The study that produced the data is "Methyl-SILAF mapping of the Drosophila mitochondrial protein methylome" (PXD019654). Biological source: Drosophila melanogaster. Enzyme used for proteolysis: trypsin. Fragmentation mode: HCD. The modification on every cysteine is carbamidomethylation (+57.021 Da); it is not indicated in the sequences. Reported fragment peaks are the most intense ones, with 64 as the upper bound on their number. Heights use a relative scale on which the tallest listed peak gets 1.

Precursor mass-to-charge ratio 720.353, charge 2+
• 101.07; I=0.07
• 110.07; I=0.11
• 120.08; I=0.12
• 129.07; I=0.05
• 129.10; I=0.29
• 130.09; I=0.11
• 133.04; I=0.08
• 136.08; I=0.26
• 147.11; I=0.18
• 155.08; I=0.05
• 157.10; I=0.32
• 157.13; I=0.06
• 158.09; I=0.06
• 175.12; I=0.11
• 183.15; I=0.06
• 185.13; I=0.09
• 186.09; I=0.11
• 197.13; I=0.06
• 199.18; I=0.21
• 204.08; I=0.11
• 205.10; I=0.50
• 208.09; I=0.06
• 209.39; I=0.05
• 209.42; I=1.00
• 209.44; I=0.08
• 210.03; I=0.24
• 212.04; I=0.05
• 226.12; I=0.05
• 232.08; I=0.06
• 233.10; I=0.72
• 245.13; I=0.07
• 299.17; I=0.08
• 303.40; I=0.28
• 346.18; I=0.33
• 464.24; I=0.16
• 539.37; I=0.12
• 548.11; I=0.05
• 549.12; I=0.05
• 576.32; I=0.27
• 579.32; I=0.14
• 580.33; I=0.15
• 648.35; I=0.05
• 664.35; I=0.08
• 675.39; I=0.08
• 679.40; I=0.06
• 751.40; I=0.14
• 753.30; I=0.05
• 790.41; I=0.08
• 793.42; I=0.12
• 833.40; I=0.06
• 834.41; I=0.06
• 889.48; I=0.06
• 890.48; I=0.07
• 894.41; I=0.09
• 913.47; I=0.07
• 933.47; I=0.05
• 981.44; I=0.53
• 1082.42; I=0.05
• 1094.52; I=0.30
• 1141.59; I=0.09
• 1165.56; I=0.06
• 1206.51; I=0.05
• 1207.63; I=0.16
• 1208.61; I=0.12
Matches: {"TMLISDDSITTDK": "very strong"}
Bond coverage: 7 of 12
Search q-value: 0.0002
Residues the ladder does not order: T1-M2, S8-I9, T10-D12
Marked peaks: y1-H2O at 129.10; y1-NH3 at 130.09; y1 at 147.11; a2 at 205.10; b2 at 233.10; b3 at 346.18; y4 at 464.24; y6 at 664.35; y8 at 894.41; y9 at 981.44; y10 at 1094.52; y11 at 1207.63